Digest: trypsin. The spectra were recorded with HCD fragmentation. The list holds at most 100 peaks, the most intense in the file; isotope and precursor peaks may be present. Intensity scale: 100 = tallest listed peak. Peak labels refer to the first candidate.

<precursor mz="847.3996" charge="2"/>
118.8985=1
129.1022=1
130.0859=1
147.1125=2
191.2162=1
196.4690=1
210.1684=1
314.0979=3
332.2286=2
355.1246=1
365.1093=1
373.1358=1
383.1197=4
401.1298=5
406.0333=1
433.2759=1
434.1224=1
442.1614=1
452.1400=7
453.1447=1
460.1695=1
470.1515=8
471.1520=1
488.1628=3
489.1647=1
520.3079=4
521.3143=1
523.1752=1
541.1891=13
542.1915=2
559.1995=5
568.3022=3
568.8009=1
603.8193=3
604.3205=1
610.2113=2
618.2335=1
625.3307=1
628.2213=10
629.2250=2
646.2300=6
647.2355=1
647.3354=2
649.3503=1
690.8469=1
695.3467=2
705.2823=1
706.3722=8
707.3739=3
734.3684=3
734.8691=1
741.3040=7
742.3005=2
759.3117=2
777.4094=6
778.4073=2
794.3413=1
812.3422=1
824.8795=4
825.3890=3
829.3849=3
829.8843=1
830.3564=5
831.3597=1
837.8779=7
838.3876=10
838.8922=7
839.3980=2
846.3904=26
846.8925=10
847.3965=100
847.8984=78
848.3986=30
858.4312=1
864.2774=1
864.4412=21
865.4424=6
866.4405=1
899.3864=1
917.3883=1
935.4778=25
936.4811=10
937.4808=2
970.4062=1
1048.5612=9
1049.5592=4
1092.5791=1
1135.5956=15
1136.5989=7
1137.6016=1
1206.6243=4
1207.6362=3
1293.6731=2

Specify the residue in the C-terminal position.
K = lysine.

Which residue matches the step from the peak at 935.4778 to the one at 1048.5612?
Taking the difference yields 113.0834, in agreement with leucine or isoleucine (L/I), residue mass 113.0841.

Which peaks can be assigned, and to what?
y1 = 147.1125, y3 = 332.2286, y4 = 433.2759, y5 = 520.3079, y6 = 649.3503, y7 = 706.3722, y8 = 777.4094, y9 = 864.4412, y10 = 935.4778, y11 = 1048.5612, y12 = 1135.5956, y12^2+ = 568.3022, y13 = 1206.6243, y13^2+ = 603.8193, y14 = 1293.6731, y14^2+ = 647.3354, y15^2+ = 690.8469, y16^2+ = 734.3684, b3 = 314.0979, b4 = 401.1298, b5 = 488.1628, b6 = 559.1995, b7 = 646.2300, b8 = 759.3117, b9 = 830.3564, b10 = 917.3883, y1-H2O = 129.1022, y1-NH3 = 130.0859, b4-H2O = 383.1197, b5-H2O = 470.1515, b6-H2O = 541.1891, b7-H2O = 628.2213, b8-H2O = 741.3040, b9-H2O = 812.3422, b11-H2O = 970.4062, a4 = 373.1358, a5 = 460.1695, a7 = 618.2335, precursor-H2O^2+ = 838.3876, precursor^2+ = 847.3965, b5-H2O isotope = 471.1520, b5 isotope = 489.1647, y5 isotope = 521.3143, b6-H2O isotope = 542.1915, y12^2+ isotope = 568.8009, y13^2+ isotope = 604.3205, b7-H2O isotope = 629.2250, b7 isotope = 647.2355, y7 isotope = 707.3739, y16^2+ isotope = 734.8691, b8-H2O isotope = 742.3005, y8 isotope = 778.4073, b9 isotope = 831.3597, precursor-H2O^2+ isotope = 838.8922, precursor-H2O^2+ 2nd isotope = 839.3980, precursor^2+ isotope = 847.8984, precursor^2+ 2nd isotope = 848.3986, y9 isotope = 865.4424, y9 2nd isotope = 866.4405, y10 isotope = 936.4811, y10 2nd isotope = 937.4808, y11 isotope = 1049.5592, y12 isotope = 1136.5989, y12 2nd isotope = 1137.6016, y13 isotope = 1207.6362

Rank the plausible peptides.
[-17.0265]-QDSSSASLASAGESTGKK
Conf.: 99%
Alternatives: n/a

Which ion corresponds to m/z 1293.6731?
The peak at m/z 1293.6731 belongs to y14, i.e. the last 14 residues (SASLASAGESTGKK), charge 1+.

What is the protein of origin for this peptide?
NK-tumor recognition protein (NKTR, P30414), residues 1194 to 1211.

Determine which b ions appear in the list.
b3, b4, b5, b6, b7, b8, b9 and b10.